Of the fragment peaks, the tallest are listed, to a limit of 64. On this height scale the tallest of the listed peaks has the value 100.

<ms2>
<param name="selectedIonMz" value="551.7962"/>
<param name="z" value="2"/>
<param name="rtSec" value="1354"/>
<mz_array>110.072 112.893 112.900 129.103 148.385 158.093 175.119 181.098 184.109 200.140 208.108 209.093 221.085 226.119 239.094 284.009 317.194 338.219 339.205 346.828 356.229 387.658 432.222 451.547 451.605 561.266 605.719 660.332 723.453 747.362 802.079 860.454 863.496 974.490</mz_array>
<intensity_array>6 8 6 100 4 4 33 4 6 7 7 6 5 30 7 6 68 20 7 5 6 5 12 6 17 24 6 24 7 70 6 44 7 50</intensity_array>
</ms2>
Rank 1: KNLSVEDAAR
Conf.: 0.99
Could also be: nothing close
PTMs: none; Calculated mass: 1101.5778 Da; Precursor mass error: +0.0 ppm; Intensity explained: 63%; Backbone bonds with an ion: 8 of 9; Protein match: Catalase (CAT, P04040); Position in protein: 243-252; Taxon: Homo sapiens
Annotation: 158.093 is y1-17; 175.119 is y1; 226.119 is b2-17; 317.194 is y3; 338.219 is b3-18; 339.205 is b3-17; 356.229 is b3; 432.222 is y4; 561.266 is y5; 660.332 is y6; 747.362 is y7; 860.454 is y8; 974.490 is y9

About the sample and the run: Derived from Homo sapiens. Fragmentation by HCD.